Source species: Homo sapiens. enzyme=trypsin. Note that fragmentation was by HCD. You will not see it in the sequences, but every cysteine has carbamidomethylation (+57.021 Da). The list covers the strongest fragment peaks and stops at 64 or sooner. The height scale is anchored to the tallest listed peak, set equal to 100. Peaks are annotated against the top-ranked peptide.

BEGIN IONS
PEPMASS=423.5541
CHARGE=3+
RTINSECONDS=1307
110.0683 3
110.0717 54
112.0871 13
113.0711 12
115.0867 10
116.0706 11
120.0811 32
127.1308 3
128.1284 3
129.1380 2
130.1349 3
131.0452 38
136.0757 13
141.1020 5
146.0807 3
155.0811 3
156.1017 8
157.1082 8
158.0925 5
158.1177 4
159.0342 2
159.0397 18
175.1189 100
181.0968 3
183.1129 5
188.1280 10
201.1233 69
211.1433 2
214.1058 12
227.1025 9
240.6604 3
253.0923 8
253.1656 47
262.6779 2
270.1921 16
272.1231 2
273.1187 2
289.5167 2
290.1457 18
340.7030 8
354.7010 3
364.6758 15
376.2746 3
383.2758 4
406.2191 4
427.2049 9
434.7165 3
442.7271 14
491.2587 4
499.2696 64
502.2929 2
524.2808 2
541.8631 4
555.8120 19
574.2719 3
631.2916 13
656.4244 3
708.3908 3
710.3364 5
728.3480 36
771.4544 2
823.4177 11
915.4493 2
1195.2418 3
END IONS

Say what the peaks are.
175.1189  y1 +R
290.1457  y2 +D
427.2049  y3 +H
214.1058  y3(2+)
574.2719  y4 +F
631.2916  y5 +G
728.3480  y6 +P
364.6758  y6(2+)
442.7271  y7(2+) +R
499.2696  y8(2+) +L
555.8120  y9(2+) +I
159.0397  b1 +(carb)-D
272.1231  b2 +I
157.1082  y1-H2O
158.0925  y1-NH3
273.1187  y2-NH3
710.3364  y6-H2O
524.2808  b4-NH3
131.0452  a1
155.0811  int. PG
253.0923  int. HD
270.1921  int. LR
383.2758  int. ILR
110.0717  imm(H)
112.0871  imm(R-NH3)
120.0811  imm(F)

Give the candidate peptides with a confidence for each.
(carb)-DILRPGFHDR 99%

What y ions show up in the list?
y1, y2, y3, y4, y5, y6, y7, y8 and y9.

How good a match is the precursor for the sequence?
The m/z should be 423.5547 in theory, so the error is -1.3 ppm.